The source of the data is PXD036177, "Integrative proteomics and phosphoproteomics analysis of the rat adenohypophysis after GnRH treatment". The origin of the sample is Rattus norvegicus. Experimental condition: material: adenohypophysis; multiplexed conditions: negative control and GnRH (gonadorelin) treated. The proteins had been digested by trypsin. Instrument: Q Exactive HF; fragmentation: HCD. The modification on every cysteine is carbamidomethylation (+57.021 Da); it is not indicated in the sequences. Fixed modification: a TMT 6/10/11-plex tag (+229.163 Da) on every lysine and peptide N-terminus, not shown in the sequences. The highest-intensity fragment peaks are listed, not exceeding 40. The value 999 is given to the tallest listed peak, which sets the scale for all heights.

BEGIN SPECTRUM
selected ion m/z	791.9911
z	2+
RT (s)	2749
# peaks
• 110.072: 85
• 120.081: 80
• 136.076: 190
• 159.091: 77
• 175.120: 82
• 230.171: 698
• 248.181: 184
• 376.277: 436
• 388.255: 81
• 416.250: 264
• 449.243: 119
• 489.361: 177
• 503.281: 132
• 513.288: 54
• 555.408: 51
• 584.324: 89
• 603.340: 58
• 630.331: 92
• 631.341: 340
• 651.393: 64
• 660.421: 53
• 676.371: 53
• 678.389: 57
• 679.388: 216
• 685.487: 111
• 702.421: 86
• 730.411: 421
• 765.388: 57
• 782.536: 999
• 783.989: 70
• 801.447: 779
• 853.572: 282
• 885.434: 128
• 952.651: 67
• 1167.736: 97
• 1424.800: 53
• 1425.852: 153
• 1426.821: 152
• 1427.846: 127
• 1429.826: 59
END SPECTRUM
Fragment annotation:
159.09	Imm-W
230.17	whole tag
376.28	y1
388.26	a1
416.25	b1
489.36	y2
503.28	b2
631.34	b3
685.49	y4
730.41	b4
782.54	y5
801.45	b5
853.57	y6
1167.74	y9
Interpretation: WSQVAPPVLK
Probability: 99%
Close rivals: none
PTMs: only the fixed ones
Molecular formula: C70[13C]8H125N15[15N]2O17
Monoisotopic mass: 1581.9648 Da
Error: +1.8 ppm
Cleavages seen: 8 of 9
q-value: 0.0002
Protein: ER membrane protein complex subunit 1 (Emc1, A0A8I5ZYA8)
Order taken from the database: P7-V8